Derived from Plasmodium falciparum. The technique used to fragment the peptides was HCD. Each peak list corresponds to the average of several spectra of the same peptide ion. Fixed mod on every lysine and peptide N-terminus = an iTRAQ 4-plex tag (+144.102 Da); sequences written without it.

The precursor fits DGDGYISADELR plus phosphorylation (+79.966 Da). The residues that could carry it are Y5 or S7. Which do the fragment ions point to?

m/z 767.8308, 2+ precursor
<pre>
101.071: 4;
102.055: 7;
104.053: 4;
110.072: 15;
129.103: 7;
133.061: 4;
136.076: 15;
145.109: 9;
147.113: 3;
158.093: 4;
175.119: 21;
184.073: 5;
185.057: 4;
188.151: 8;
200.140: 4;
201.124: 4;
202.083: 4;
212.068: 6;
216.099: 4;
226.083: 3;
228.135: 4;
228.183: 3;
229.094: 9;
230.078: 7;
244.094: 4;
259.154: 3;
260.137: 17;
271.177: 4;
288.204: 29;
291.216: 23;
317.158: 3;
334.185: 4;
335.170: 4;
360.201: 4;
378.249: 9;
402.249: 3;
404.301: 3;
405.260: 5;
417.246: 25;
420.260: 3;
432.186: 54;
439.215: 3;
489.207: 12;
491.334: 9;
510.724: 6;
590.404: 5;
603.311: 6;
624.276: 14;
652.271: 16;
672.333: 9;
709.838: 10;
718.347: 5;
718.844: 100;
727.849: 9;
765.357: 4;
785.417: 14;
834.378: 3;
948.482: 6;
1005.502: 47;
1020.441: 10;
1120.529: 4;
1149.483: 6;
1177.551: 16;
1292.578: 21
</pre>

The peptide is DGDGYIS[+79.9663]ADELR, with the modification on S7. The evidence from b5 at 652.271 and b6 at 765.357 fits S7 and not Y5.

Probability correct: 99%
Matched peaks:
102.055 → imm. E
136.076 → imm. Y
145.109 → whole tag
158.093 → y1-NH3
175.119 → y1
230.078 → internal-GDG
260.137 → b1
271.177 → y2-NH3
288.204 → y2
317.158 → b2
417.246 → y3
432.186 → b3
489.207 → b4
603.311 → y5
624.276 → a5
652.271 → b5
672.333 → y6-H3PO4
718.844 → prec-H3PO4^2
765.357 → b6
785.417 → y7-H3PO4
834.378 → b7-H3PO4
948.482 → y8-H3PO4
1005.502 → y9-H3PO4
1020.441 → b9-H3PO4
1120.529 → y10-H3PO4
1149.483 → b10-H3PO4
1177.551 → y11-H3PO4